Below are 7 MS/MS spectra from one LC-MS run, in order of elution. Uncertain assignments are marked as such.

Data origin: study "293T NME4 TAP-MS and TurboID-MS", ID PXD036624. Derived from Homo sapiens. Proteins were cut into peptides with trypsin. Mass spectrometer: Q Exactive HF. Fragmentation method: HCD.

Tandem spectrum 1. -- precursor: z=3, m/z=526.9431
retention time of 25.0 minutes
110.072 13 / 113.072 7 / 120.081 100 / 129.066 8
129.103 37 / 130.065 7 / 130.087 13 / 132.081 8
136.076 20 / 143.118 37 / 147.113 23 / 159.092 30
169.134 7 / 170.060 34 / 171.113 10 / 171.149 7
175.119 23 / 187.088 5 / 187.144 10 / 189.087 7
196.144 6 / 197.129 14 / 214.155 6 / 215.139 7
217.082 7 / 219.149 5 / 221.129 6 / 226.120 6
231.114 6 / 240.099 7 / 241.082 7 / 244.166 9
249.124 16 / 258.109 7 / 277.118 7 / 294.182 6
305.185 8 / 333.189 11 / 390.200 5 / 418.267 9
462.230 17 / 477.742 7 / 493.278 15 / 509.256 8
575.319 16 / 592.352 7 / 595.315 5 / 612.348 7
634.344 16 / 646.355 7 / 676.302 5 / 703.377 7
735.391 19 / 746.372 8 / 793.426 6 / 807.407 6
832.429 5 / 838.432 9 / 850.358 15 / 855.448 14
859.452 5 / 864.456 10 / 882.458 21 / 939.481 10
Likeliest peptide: QLFSDKLNEINEK with an M+1 precursor 60%
Precursor neutral mass: 1577.807 Da (M+1 peak)
Peak labels: 147.113 (y(1)); 390.200 (y(3)); 746.372 (y(6)); 859.452 (y(7)); 595.315 (y(10)^2); 129.103 (y(1)-H2O); 130.087 (y(1)-NH3); 187.088 (y(3)-NH3^2); 214.155 (a(2)); 120.081 (imm(F))

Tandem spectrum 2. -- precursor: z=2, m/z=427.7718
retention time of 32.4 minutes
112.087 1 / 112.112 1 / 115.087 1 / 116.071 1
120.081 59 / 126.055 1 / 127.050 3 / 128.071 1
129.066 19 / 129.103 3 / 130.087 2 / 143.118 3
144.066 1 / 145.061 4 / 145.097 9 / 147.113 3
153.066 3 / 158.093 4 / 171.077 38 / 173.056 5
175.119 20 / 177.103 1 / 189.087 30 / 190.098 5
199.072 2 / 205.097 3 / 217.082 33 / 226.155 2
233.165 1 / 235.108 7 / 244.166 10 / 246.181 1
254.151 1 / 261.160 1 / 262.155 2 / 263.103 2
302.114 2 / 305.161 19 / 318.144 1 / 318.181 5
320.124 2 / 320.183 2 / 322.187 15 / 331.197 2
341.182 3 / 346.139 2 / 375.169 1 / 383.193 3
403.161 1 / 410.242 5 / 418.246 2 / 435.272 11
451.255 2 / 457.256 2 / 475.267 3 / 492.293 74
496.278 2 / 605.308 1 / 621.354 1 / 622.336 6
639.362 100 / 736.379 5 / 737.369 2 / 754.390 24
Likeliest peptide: (+26)-LNELLVK 40%
Precursor neutral mass: 853.529 Da
Peak labels: 147.113 (y(1)); 246.181 (y(2)); 254.151 (b(2)); 383.193 (b(3)); 496.278 (b(4)); 129.103 (y(1)-H2O); 130.087 (y(1)-NH3); 112.112 (a(1)); 226.155 (a(2))

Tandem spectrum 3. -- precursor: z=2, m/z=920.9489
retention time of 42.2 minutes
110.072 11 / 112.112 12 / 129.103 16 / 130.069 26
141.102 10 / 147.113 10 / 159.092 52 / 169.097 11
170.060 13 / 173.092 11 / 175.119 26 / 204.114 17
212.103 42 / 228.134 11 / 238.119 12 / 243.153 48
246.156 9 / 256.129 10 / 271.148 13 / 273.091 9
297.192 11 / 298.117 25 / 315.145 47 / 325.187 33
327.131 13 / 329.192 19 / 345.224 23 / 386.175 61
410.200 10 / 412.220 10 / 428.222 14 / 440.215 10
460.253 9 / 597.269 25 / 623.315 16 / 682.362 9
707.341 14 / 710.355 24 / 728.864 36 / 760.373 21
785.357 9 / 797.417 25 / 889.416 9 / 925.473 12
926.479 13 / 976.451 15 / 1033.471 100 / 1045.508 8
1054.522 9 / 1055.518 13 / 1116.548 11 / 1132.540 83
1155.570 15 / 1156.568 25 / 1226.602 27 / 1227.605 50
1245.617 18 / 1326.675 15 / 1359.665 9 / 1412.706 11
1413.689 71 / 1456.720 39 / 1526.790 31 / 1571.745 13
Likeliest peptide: APSATPAEAFIQHDETR 85%
Precursor mass error: +4.4 ppm
Protein's organism: Homo sapiens
Precursor neutral mass: 1839.883 Da
Stretches of unproven order: A1-P2, A4-T5, P6-E8, F10-I11, Q12-T16
Peak labels: 175.119 (y(1)); 785.357 (y(6)); 1045.508 (y(8)); 1116.548 (y(9)); 1413.689 (y(12)); 707.341 (y(12)^2); 169.097 (b(2)); 256.129 (b(3)); 238.119 (b(3)-H2O); 410.200 (b(5)-H2O); 141.102 (a(2)); 228.134 (a(3)); 110.072 (imm(H))

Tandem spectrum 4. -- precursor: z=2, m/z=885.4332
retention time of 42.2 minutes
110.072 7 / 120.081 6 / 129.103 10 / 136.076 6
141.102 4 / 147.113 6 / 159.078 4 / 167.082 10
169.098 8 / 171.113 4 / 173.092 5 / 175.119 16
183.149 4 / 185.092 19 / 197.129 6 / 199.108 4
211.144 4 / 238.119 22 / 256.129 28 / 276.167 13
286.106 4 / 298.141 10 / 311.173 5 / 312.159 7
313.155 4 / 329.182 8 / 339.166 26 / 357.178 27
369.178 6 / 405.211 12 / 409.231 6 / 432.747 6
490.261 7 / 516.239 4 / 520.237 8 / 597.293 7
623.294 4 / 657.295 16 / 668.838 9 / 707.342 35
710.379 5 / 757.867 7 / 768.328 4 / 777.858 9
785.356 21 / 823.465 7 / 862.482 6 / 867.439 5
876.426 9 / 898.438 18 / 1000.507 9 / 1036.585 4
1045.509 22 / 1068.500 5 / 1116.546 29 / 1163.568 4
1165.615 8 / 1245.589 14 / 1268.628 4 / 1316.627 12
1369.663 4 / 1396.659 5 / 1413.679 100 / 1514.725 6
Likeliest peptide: PSATPAEAFIQHDETR 90%
Precursor mass error: +7.8 ppm
Protein's organism: Homo sapiens
Precursor neutral mass: 1768.852 Da
Stretches of unproven order: P1-S2
Peak labels: 175.119 (y(1)); 276.167 (y(2)); 405.211 (y(3)); 520.237 (y(4)); 657.295 (y(5)); 785.356 (y(6)); 898.438 (y(7)); 1045.509 (y(8)); 1116.546 (y(9)); 1245.589 (y(10)); 623.294 (y(10)^2); 1316.627 (y(11)); 1413.679 (y(12)); 707.342 (y(12)^2); 1514.725 (y(13)); 757.867 (y(13)^2); 185.092 (b(2)); 256.129 (b(3)); 357.178 (b(4)); 768.328 (y(6)-NH3); 1396.659 (y(12)-NH3); 167.082 (b(2)-H2O); 238.119 (b(3)-H2O); 339.166 (b(4)-H2O); 329.182 (a(4)); 876.426 (parent-H2O^2); 141.102 (internal PA-CO); 159.078 (internal SA); 169.098 (internal PA); 171.113 (internal TP-CO); 173.092 (internal AT); 199.108 (internal TP); 298.141 (internal PAE); 369.178 (internal PAEA); 110.072 (imm(H)); 120.081 (imm(F))

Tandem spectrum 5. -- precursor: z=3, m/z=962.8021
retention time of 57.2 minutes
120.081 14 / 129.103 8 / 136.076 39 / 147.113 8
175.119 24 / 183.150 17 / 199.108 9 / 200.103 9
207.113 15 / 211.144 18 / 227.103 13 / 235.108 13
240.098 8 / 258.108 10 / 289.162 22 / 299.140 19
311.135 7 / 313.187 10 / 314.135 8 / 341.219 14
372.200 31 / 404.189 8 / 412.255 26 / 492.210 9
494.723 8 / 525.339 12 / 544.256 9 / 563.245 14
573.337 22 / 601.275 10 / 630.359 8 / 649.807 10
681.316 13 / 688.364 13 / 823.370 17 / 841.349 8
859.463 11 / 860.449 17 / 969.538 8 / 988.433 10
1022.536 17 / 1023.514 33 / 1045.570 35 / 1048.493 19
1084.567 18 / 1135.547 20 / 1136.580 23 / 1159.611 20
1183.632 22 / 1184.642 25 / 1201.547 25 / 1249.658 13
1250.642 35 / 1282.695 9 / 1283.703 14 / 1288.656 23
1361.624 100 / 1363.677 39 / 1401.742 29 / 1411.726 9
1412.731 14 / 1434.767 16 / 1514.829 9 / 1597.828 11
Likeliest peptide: (carb)-DSENKGPAFVNPLIPESPEEEELFR 20% / DSENK(carb)GPAFVNPLIPESPEEEELFR 5%
The peaks do not settle the modification site.
Precursor neutral mass: 2885.384 Da
Peak labels for the leading candidate: 175.119 (y(1)); 1048.493 (y(8)); 1361.624 (y(11)); 681.316 (y(11)^2); 120.081 (imm(F))

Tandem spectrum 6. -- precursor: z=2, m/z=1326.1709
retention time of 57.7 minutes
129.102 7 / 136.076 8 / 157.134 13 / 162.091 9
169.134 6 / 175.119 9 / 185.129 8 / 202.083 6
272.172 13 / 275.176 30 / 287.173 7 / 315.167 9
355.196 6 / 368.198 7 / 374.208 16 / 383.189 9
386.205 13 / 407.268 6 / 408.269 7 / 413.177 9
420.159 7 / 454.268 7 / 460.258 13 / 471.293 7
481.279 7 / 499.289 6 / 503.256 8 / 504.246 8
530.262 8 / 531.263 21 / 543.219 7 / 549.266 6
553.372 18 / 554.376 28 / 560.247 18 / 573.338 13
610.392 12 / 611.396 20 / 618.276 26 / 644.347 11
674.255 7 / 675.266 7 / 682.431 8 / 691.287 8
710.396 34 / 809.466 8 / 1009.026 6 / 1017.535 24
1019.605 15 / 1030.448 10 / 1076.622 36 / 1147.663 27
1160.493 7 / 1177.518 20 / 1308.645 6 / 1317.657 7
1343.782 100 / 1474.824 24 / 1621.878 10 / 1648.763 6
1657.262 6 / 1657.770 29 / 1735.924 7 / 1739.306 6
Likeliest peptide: (+26)-IYAEDPSNNFMPVAGPLVHLSTPR 85%
Precursor mass error: +2.2 ppm
Protein's organism: Homo sapiens
Precursor neutral mass: 2650.327 Da
Stretches of unproven order: I1-A3, P6-N8, P12-V13, P16-L17, S21-T22
Peak labels: 175.119 (y(1)); 272.172 (y(2)); 460.258 (y(4)); 573.338 (y(5)); 710.396 (y(6)); 809.466 (y(7)); 1019.605 (y(9)); 1076.622 (y(10)); 1147.663 (y(11)); 1343.782 (y(13)); 1474.824 (y(14)); 1621.878 (y(15)); 1735.924 (y(16)); 1017.535 (y(19)^2); 374.208 (b(3)); 503.256 (b(4)); 618.276 (b(5)); 1030.448 (b(9)); 1177.518 (b(10)); 1009.026 (y(19)-NH3^2); 1160.493 (b(10)-NH3); 275.176 (a(2)); 1317.657 (parent-NH3^2); 202.083 (internal SN); 413.177 (internal PSNN); 560.247 (internal PSNNF); 691.287 (internal PSNNFM); 136.076 (imm(Y))

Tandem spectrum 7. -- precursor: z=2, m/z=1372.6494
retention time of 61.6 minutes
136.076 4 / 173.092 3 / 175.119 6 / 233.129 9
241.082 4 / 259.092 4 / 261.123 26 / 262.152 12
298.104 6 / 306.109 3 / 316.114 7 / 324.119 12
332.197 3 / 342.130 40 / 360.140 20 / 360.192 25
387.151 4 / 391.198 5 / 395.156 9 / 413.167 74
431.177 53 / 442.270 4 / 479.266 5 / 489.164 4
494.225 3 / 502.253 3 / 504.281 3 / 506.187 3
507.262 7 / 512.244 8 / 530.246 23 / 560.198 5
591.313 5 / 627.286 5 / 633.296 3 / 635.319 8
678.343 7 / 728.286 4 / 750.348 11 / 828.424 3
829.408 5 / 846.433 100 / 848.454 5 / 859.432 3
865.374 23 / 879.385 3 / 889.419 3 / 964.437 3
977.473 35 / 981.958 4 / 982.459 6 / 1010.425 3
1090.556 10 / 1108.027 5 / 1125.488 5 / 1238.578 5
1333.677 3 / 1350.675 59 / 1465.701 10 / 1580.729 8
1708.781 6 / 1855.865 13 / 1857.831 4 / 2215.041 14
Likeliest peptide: (ac)-DTTAVPYVFQDDPYLMPASSLESR 85%
Precursor mass error: +5.7 ppm
Protein's organism: Homo sapiens
Precursor neutral mass: 2743.284 Da
Stretches of unproven order: D1-T2, P6-V8, P13-Y14, P17-A18
Peak labels: 175.119 (y(1)); 262.152 (y(2)); 391.198 (y(3)); 504.281 (y(4)); 591.313 (y(5)); 678.343 (y(6)); 846.433 (y(8)); 977.473 (y(9)); 1090.556 (y(10)); 1350.675 (y(12)); 1465.701 (y(13)); 1580.729 (y(14)); 1708.781 (y(15)); 1855.865 (y(16)); 2215.041 (y(19)); 1108.027 (y(19)^2); 259.092 (b(2)); 360.140 (b(3)); 431.177 (b(4)); 530.246 (b(5)); 828.424 (y(8)-H2O); 829.408 (y(8)-NH3); 241.082 (b(2)-H2O); 342.130 (b(3)-H2O); 413.167 (b(4)-H2O); 502.253 (a(5)); 173.092 (internal TA); 233.129 (internal PY-CO); 261.123 (internal PY); 360.192 (internal VPY); 506.187 (internal FQDD); 507.262 (internal PYVF); 635.319 (internal PYVFQ); 750.348 (internal PYVFQD); 136.076 (imm(Y))